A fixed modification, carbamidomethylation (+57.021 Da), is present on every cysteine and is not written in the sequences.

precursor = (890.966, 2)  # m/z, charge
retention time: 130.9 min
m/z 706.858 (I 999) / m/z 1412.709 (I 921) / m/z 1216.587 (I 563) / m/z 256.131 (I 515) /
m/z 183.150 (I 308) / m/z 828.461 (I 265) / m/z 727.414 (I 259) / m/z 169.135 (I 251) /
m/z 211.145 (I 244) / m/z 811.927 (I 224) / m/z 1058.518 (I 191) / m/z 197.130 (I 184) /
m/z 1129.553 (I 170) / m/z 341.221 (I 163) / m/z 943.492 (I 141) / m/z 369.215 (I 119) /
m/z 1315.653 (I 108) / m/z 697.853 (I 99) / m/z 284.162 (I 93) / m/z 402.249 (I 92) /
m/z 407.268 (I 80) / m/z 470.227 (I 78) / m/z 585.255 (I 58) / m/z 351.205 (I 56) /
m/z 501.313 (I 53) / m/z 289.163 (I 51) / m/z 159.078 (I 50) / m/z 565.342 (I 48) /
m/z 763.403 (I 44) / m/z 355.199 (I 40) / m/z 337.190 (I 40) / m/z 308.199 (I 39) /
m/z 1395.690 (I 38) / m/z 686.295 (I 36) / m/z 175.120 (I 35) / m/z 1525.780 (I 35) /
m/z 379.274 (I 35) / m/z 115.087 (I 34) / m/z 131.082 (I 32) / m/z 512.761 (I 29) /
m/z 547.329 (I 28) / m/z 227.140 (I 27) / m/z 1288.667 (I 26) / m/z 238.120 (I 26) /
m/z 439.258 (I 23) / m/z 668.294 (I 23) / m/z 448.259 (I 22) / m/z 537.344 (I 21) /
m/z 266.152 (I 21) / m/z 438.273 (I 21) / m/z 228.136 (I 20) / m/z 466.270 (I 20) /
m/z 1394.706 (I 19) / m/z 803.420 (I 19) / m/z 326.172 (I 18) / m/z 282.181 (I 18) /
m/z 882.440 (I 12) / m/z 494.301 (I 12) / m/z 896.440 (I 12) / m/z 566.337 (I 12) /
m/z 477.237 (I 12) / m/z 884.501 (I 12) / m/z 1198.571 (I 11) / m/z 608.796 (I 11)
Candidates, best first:
- SAPLPVSADDTPEVLNR (prob. 99%)
Modifications: none | Calculated mass: 1779.9003 Da | Measured neutral mass: 1779.917 Da
Ion assignments:
* 131.08 = a2+
* 159.08 = b2+
* 169.14 = internal PV-CO
* 175.12 = y1+
* 183.15 = internal PL-CO
* 197.13 = internal PV
* 211.15 = internal PL
* 228.14 = a3+
* 238.12 = b3-H2O+
* 256.13 = b3+
* 266.15 = internal PVS-H2O
* 282.18 = internal APL
* 284.16 = internal PVS
* 289.16 = y2+
* 308.20 = internal PLP
* 326.17 = internal PEV
* 341.22 = a4+
* 351.21 = b4-H2O+
* 355.20 = internal PVSA
* 369.22 = b4+
* 402.25 = y3+
* 407.27 = internal PLPV
* 438.27 = a5+
* 439.26 = internal PEVL
* 448.26 = b5-H2O+
* 466.27 = b5+
* 470.23 = internal PVSAD
* 494.30 = internal PLPVS
* 501.31 = y4+
* 537.34 = a6+
* 547.33 = b6-H2O+
* 565.34 = b6+
* 585.26 = internal PVSADD
* 608.80 = y11++
* 697.85 = y13-H2O++
* 706.86 = y13++
* 727.41 = y6+
* 763.40 = y14++
* 803.42 = y15-NH3++
* 811.93 = y15++
* 828.46 = y7+
* 882.44 = prec-NH3++
* 943.49 = y8+
* 1058.52 = y9+
* 1129.55 = y10+
* 1198.57 = y11-H2O+
* 1216.59 = y11+
* 1315.65 = y12+
* 1394.71 = y13-H2O+
* 1395.69 = y13-NH3+
* 1412.71 = y13+
* 1525.78 = y14+

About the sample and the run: Source species: Homo sapiens. Sample conditions: method: Q Exactive, LC-MS/MS. Fragmentation: HCD.